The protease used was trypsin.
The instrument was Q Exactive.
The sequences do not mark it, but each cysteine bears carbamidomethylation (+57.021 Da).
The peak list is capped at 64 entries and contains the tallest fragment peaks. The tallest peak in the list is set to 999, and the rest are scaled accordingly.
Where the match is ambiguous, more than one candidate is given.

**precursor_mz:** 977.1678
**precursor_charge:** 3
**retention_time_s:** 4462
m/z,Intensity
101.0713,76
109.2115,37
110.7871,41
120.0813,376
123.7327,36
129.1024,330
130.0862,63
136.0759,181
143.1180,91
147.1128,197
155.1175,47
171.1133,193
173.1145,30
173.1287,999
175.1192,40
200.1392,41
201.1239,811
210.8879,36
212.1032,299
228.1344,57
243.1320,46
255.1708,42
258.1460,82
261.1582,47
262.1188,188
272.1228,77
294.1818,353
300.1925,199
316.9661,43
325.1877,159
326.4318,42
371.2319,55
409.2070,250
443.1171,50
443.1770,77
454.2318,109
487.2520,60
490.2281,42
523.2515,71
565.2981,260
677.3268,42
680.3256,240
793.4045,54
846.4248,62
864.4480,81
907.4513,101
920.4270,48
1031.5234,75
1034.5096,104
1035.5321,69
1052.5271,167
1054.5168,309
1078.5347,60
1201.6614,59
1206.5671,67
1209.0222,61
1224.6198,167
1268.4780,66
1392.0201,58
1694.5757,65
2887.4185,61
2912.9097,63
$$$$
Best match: SIVASDKYSTPNLESLGLFNIDGVDFK, probability 99%
Modified residues: none
Formula: C132H205N31O44
Share of listed intensity explained: 81%
Backbone bonds with an ion: 14 of 26
Measured neutral mass: 2928.482 Da
Fragment ions: Imm-F at 120.0813; y_1-H2O at 129.1024; y_1-NH3 at 130.0862; Imm-Y at 136.0759; int(VA-CO) at 143.1180; y_1 at 147.1128; int(VA) at 171.1133; a_2 at 173.1287; int(NL-CO) at 200.1392; b_2 at 201.1239; int(PN) at 212.1032; int(NL) at 228.1344; int(LE) at 243.1320; int(VAS) at 258.1460; int(LF) at 261.1582; int(FN) at 262.1188; int(DGV) at 272.1228; y_2 at 294.1818; b_3 at 300.1925; int(PNL) at 325.1877; b_4 at 371.2319; y_3 at 409.2070; y_8++ at 454.2318; int(FNID) at 490.2281; y_5 at 565.2981; y_6 at 680.3256; y_7 at 793.4045; b_8 at 864.4480; y_8 at 907.4513; b_10-H2O at 1034.5096; b_10 at 1052.5271; y_9 at 1054.5168; y_11 at 1224.6198